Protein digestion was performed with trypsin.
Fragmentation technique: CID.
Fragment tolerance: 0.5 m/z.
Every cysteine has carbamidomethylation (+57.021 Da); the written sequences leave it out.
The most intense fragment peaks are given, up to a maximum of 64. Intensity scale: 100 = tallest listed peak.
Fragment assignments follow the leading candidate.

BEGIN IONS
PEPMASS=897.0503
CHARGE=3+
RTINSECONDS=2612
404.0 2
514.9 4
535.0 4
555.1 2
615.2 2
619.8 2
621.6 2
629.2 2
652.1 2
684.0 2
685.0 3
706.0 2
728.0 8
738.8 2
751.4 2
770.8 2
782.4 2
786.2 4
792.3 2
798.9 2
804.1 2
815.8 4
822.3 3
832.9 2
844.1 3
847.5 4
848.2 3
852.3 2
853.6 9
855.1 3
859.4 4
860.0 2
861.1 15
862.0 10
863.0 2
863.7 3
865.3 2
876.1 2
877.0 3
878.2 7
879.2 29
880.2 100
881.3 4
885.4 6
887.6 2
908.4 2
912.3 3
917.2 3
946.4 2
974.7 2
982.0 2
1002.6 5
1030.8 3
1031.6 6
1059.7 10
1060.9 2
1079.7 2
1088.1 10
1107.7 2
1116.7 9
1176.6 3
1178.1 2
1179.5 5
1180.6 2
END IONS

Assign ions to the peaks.
880.2 -> b18-H2O^2+, 1088.1 -> y21^2+, 1059.7 -> y20^2+, 1116.7 -> y22^2+, 853.6 -> y25-H2O^3+, 728.0 -> y13^2+, 912.3 -> y8

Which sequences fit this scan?
[Acetyl]-ADDNGGGGGDDYVSEAVRPEGDTHTR (prob. 99%)